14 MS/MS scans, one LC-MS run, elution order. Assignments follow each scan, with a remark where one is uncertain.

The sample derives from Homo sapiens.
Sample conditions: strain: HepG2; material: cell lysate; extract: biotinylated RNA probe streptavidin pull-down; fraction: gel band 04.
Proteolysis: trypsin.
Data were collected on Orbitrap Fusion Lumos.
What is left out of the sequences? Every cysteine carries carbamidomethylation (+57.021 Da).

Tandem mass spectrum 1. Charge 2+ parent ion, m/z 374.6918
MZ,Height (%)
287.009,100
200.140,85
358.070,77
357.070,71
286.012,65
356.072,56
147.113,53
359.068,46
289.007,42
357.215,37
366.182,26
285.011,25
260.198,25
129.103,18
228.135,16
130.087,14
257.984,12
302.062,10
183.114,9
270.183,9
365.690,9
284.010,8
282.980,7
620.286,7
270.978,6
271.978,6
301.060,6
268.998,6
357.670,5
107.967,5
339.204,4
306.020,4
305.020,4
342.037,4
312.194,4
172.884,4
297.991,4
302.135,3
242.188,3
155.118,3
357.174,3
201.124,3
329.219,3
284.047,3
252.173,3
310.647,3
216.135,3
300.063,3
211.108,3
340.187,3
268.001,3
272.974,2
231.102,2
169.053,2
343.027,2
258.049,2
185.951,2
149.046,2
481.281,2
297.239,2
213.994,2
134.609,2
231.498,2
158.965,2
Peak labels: none
First choice: no reliable match

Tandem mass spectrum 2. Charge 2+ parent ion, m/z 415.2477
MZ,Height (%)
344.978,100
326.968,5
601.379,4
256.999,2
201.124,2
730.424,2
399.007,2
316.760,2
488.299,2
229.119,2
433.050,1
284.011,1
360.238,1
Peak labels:
mz,ion
360.238,y(3)+
488.299,y(4)+
601.379,y(5)+
730.424,y(6)+
229.119,b(2)+
201.124,a(2)+
First choice: VELQGKR (high)

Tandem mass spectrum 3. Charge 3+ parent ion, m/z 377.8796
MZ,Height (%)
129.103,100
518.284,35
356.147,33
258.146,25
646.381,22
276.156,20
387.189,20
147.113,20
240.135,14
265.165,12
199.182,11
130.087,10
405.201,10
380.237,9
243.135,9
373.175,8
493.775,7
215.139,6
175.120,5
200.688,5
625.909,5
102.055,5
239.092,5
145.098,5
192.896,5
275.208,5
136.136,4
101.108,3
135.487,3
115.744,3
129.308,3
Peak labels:
mz,ion
147.113,y(1)+
276.156,y(2)+
405.201,y(3)+
518.284,y(4)+
646.381,y(5)+
380.237,y(6)++
258.146,b(2)+
373.175,b(3)+
129.103,y(1)-H2O+
130.087,y(1)-NH3+
387.189,y(3)-H2O+
240.135,b(2)-H2O+
356.147,b(3)-NH3+
101.108,a(1)+
215.139,int(LE-CO)
243.135,int(LE)
102.055,imm(E)
First choice: KEDIKLEEK (very high)

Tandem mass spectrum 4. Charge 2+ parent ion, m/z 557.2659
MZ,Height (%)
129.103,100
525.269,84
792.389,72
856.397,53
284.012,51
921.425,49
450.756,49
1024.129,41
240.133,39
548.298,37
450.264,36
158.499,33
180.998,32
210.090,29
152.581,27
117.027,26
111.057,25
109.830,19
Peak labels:
mz,ion
856.397,y(6)+
792.389,b(6)+
921.425,y(7)-CH4SO+
240.133,b(2)-H2O+
525.269,precursor-CH4SO++
First choice: KEYEEIM[+15.9949]R (high)

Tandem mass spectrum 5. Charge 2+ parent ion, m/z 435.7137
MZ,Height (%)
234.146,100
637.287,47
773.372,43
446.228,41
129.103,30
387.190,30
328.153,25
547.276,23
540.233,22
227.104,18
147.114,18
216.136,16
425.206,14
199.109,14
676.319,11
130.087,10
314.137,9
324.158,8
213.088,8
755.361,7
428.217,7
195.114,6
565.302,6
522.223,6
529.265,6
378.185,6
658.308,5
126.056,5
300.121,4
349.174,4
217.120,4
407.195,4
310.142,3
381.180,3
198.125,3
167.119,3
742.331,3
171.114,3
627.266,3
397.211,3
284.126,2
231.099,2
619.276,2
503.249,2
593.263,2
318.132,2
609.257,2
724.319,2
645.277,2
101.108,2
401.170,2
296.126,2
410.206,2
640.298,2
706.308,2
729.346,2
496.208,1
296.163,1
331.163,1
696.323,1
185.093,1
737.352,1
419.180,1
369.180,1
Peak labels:
mz,ion
147.114,y(1)+
234.146,y(2)+
419.180,b(4)+
637.287,b(6)+
724.319,b(7)+
129.103,y(1)-H2O+
130.087,y(1)-NH3+
216.136,y(2)-H2O+
217.120,y(2)-NH3+
185.093,b(2)-H2O+
314.137,b(3)-H2O+
401.170,b(4)-H2O+
619.276,b(6)-H2O+
706.308,b(7)-H2O+
696.323,a(7)+
300.121,int(TES-H2O)
318.132,int(TES)
101.108,imm(K)
First choice: TTESFASK (high)

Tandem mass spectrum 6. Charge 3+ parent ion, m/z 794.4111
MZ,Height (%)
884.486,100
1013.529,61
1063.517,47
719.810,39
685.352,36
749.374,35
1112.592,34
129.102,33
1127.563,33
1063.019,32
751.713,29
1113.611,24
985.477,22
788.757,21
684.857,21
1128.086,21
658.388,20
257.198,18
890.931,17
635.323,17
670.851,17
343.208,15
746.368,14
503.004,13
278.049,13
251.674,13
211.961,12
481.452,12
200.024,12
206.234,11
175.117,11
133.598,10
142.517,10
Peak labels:
mz,ion
175.117,y(1)+
343.208,y(3)+
658.388,y(6)+
884.486,y(8)+
1013.529,y(9)+
1112.592,y(10)+
890.931,y(15)++
1063.019,y(19)++
751.713,y(20)+++
257.198,b(2)+
129.102,b(2)++
635.323,b(11)++
684.857,b(12)++
749.374,b(13)++
1063.517,y(19)++ 13C
First choice: KKGVSTLCEEHVEPETTLPAR (high)

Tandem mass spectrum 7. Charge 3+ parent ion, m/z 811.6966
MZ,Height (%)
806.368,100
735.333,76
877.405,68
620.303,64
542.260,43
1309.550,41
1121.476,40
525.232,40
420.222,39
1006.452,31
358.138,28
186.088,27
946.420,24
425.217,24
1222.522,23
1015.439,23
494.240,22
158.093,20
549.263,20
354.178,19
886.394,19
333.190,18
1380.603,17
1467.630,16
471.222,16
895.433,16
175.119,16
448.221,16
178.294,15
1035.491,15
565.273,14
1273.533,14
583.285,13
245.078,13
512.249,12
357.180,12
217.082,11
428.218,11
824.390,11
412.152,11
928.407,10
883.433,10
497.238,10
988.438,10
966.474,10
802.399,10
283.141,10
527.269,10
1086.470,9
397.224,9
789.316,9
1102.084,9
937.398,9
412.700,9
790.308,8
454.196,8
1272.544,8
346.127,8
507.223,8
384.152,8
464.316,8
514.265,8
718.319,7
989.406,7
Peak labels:
mz,ion
175.119,y(1)+
333.190,y(3)+
420.222,y(4)+
549.263,y(5)+
620.303,y(6)+
735.333,y(7)+
806.368,y(8)+
877.405,y(9)+
1006.452,y(10)+
1121.476,y(11)+
1222.522,y(12)+
1309.550,y(13)+
1380.603,y(14)+
1467.630,y(15)+
946.420,y(21)++
186.088,b(2)+
358.138,b(4)+
471.222,b(5)+
542.260,b(6)+
824.390,b(10)+
895.433,b(11)+
966.474,b(12)+
988.438,y(10)-H2O+
454.196,b(5)-NH3+
525.232,b(6)-NH3+
1035.491,b(13)-H2O+
158.093,a(2)+
514.265,a(6)+
217.082,int(TD)
245.078,int(DE)
283.141,int(PAGG)
346.127,int(TDE)
354.178,int(PAGGA)
357.180,int(AGDL)
425.217,int(PAGGAA)
First choice: NAGDLAPAGGAASASTDEAADAESGTR (very high)

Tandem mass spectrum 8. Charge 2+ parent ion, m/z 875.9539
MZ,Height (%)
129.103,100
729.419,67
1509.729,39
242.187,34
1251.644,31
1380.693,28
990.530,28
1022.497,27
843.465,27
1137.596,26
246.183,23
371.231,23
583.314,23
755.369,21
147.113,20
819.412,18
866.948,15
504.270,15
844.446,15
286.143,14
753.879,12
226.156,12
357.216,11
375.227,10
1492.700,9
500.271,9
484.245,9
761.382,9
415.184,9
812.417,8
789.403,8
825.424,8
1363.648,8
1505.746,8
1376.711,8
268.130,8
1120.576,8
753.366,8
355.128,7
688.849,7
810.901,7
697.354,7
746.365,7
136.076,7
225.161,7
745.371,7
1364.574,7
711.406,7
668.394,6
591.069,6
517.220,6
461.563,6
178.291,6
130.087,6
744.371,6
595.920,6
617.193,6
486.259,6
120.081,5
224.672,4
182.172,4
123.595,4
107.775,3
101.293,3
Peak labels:
mz,ion
147.113,y(1)+
246.183,y(2)+
375.227,y(3)+
504.270,y(4)+
729.419,y(6)+
843.465,y(7)+
990.530,y(8)+
1137.596,y(9)+
1251.644,y(10)+
1380.693,y(11)+
1509.729,y(12)+
755.369,y(12)++
819.412,y(13)++
242.187,b(2)+
371.231,b(3)+
500.271,b(4)+
761.382,b(6)+
1022.497,b(8)+
688.849,b(11)++
1505.746,b(12)+
753.366,b(12)++
129.103,y(1)-H2O+
130.087,y(1)-NH3+
357.216,y(3)-H2O+
486.259,y(4)-H2O+
711.406,y(6)-H2O+
1120.576,y(9)-NH3+
1363.648,y(11)-NH3+
1492.700,y(12)-NH3+
746.365,y(12)-H2O++
810.901,y(13)-NH3++
225.161,b(2)-NH3+
866.948,precursor-H2O++
226.156,int(PK)
484.245,int(PKEE)
583.314,int(PKEEV)
120.081,imm(F)
First choice: LKEENFFNPKEEVK (very high)

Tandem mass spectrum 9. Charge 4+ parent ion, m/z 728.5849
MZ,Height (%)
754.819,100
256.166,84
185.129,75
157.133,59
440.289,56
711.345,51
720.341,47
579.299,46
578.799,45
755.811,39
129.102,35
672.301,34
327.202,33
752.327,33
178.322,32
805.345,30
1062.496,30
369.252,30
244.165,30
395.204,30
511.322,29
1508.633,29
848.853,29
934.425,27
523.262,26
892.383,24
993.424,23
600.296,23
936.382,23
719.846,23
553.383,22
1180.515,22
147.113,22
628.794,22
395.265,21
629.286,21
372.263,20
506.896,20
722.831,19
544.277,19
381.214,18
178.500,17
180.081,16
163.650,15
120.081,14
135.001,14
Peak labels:
mz,ion
147.113,y(1)+
244.165,y(2)+
372.263,y(3)+
1508.633,y(12)+
754.819,y(12)++
805.345,y(13)++
848.853,y(14)++
892.383,y(15)++
185.129,b(2)+
256.166,b(3)+
369.252,b(4)+
440.289,b(5)+
129.102,y(1)-H2O+
157.133,a(2)+
327.202,int(AALA)
First choice: LAALALASSENSSSTPEECEEM[+15.9949]SEKPK (high)
Likely interfering peptide: LSGHQFENYSFK (2+, m/z 728.85): y(3)+ 381.214, b(4)+ 395.204, b(5)+ 523.262, y(4)+ 544.277, y(8)+ 1062.496

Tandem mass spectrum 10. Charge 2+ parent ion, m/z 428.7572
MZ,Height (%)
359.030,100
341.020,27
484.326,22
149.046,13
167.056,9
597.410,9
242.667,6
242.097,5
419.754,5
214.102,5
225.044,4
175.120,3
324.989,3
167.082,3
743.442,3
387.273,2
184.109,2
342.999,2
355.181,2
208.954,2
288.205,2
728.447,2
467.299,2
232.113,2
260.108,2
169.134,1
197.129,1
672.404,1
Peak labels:
mz,ion
175.120,y(1)+
288.205,y(2)+
387.273,y(3)+
484.326,y(4)+
242.667,y(4)++
597.410,y(5)+
728.447,y(6)+
260.108,b(2)+
467.299,y(4)-NH3+
242.097,b(2)-H2O+
355.181,b(3)-H2O+
232.113,a(2)+
419.754,precursor-H2O++
First choice: QMLPVIR (very high)

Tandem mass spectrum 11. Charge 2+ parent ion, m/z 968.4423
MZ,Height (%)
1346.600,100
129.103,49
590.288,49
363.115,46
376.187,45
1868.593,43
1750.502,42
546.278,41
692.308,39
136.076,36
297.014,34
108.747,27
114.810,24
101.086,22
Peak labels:
mz,ion
376.187,y(3)+
692.308,y(6)+
1346.600,y(11)+
590.288,b(5)+
129.103,y(1)-H2O+
363.115,int(CMA)
136.076,imm(Y)
First choice: KCMAVYQTYVNAMNDK (low)

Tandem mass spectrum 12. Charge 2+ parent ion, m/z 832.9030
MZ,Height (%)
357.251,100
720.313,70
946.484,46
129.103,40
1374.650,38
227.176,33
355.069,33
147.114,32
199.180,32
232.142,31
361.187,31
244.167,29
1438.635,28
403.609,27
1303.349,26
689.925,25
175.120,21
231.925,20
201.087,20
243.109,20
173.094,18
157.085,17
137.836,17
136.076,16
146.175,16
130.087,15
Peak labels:
mz,ion
175.120,y(1)+
232.142,y(2)+
361.187,y(3)+
720.313,y(6)+
946.484,y(8)+
1438.635,y(12)+
227.176,b(2)+
199.180,a(2)+
First choice: ILTDEM[+15.9949]LLQACEGR (high)

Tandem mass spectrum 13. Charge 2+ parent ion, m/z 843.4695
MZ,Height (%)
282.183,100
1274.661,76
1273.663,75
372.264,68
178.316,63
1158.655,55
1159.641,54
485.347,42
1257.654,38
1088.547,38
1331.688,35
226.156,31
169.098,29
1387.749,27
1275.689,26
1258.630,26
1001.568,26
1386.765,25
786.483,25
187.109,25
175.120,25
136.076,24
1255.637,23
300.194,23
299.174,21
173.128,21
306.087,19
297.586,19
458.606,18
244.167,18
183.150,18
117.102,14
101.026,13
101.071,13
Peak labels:
mz,ion
372.264,y(3)+
485.347,y(4)+
786.483,y(7)+
1158.655,y(11)+
1273.663,y(12)+
1386.765,y(13)+
187.109,b(2)+
300.194,b(3)+
1255.637,y(12)-H2O+
169.098,b(2)-H2O+
282.183,b(3)-H2O+
226.156,int(PK)
1274.661,y(12)+ 13C
First choice: VSLLDGTDVSVDLPKK (high)

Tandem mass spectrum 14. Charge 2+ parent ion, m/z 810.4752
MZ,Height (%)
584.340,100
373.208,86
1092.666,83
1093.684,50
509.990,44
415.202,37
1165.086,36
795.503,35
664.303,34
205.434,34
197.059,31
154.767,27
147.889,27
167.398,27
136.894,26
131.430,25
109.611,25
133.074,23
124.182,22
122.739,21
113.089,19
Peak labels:
mz,ion
373.208,y(3)+
795.503,y(7)+
1092.666,y(10)+
415.202,b(4)+
First choice: VPAM[+15.9949]LPSLLPVLPEK (high)